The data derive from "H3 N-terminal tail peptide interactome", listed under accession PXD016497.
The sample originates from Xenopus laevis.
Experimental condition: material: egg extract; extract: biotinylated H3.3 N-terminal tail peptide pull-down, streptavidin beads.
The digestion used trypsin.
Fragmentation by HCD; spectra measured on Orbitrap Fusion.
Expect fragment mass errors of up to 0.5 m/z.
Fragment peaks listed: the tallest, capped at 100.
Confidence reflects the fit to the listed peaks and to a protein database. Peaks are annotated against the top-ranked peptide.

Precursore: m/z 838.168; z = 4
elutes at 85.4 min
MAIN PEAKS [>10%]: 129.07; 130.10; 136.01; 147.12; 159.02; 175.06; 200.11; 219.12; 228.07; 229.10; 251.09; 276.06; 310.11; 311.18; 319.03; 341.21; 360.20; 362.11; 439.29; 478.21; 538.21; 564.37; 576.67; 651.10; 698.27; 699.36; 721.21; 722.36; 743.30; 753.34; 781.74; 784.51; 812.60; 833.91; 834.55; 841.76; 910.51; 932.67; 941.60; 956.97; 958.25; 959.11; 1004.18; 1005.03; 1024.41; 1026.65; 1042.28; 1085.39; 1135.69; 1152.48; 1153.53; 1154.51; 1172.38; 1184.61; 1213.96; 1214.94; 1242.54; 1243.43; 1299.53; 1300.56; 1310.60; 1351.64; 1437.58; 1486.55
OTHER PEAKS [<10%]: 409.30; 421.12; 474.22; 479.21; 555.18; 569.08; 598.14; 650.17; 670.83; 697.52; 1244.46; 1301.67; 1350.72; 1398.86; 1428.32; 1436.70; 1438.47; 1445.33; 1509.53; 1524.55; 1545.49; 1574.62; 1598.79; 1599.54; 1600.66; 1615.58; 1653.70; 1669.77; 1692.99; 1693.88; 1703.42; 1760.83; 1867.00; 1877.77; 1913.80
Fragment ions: 147.12 y(1) +K; 310.11 y(2) +Y; 439.29 y(3) +E; 538.21 y(4) +V; 651.10 y(5) +L; 1024.41 y(8) +DEE; 1152.48 y(9) +K; 576.67 y(9)++; 1299.53 y(10) +F; 743.30 y(11)++ +W; 1598.79 y(12) +L; 1669.77 y(13) +A; 956.97 y(15)++ +EI; 1213.96 y(20)++; 1436.70 y(25)++; 958.25 y(25)+++; 1004.18 y(26)+++ +H; 228.07 b(2) +NI; 341.21 b(3) +I; 478.21 b(4) +H; 1310.60 b(13); 784.51 b(15)++ +KE; 129.07 y(1)-H2O; 421.12 y(3)-H2O; 200.11 a(2); 833.91 prec-H2O++++; 136.01 immonium Y; 159.02 immonium W; 479.21 b(4) iso1; 1153.53 y(9) iso1; 1300.56 y(10) iso1
Matches:
1) NIIHGSDSVDSANKEIALWFKDEELVEYK - very high, 99%
Chemical formula: C150H229N37O50 | Bonds covered: 18 of 28 | Measured neutral mass: 3348.643 Da